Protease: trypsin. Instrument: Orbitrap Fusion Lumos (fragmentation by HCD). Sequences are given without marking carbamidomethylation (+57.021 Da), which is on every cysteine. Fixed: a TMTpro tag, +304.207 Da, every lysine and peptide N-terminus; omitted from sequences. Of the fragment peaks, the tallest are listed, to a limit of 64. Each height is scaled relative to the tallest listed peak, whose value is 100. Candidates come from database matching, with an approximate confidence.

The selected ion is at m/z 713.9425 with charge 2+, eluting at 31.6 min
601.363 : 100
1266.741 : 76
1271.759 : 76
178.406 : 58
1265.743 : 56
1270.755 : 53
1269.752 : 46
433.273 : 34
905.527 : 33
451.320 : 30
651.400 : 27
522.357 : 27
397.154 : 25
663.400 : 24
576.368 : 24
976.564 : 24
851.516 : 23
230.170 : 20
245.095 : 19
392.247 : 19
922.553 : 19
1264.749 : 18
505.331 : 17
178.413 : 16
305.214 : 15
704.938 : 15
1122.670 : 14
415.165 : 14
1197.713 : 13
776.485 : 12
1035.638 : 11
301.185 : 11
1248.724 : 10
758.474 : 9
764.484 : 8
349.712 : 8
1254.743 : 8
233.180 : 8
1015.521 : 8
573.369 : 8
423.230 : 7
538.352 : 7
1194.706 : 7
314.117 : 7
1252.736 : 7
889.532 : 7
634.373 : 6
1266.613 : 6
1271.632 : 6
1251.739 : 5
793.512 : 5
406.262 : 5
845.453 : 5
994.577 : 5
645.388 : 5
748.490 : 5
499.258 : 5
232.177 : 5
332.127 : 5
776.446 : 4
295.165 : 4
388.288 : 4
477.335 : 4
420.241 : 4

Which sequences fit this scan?
SLASIEAK (firm)

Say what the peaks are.
cleaved tag = 305.214; b(1) = 392.247; y(1) = 451.320; a(2) = 477.335; b(2) = 505.331; y(2) = 522.357; b(3) = 576.368; y(3)-NH3 = 634.373; b(4)-H2O = 645.388; y(3) = 651.400; b(4) = 663.400; prec-H2O++ = 704.938; a(5) = 748.490; b(5)-H2O = 758.474; y(4) = 764.484; b(5) = 776.485; y(5) = 851.516; b(6) = 905.527; y(6) = 922.553; b(7) = 976.564; y(7) = 1035.638